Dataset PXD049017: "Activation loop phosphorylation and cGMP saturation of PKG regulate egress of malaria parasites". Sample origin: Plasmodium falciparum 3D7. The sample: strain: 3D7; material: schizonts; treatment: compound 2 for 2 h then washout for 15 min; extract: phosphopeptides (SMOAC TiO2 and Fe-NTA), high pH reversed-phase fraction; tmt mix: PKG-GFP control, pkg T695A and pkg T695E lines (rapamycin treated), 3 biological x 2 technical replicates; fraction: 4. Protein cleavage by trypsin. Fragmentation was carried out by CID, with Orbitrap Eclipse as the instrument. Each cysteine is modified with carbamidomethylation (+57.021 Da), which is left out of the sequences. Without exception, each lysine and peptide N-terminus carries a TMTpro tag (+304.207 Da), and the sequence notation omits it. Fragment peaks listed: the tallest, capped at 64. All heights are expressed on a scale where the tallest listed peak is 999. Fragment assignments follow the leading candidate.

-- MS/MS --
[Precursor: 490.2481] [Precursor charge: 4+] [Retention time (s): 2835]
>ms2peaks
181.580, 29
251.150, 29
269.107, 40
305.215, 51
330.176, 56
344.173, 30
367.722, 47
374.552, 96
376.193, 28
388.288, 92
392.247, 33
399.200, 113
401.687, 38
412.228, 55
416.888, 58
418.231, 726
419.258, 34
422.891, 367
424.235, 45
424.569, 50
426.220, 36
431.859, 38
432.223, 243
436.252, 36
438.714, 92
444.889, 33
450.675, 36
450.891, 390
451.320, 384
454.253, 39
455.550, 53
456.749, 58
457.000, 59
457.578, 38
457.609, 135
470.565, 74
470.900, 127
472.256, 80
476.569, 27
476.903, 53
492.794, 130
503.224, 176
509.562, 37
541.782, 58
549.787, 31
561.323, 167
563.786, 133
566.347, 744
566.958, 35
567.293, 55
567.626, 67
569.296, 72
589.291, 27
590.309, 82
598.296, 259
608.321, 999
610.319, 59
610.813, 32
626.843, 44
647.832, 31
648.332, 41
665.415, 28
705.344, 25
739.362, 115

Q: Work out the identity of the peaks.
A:
y1+	451.320
y2+	566.347
y3+	665.415
y6++	541.782
y8+++	450.891
b1+	392.247
b3+	608.321
b4+	739.362
b5++	438.714
b7++	563.786
b7+++	376.193
b8+++	431.859
b10+++	503.224
y4-H3PO4++	367.722
y5-H3PO4++	436.252
y6-H3PO4++	492.794
y7-H3PO4++	561.323
y8-H3PO4++	626.843
b3-H2O+	590.309
b8-H3PO4++	598.296
b9-H3PO4++	647.832
b10-H3PO4++	705.344
internal-HI	251.150
internal-MH	269.107
tag ion	305.215
b9-H3PO4++ isotope	648.332

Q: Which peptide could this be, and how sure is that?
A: STDMHIHS(ph)VDK
Probability correct: 99%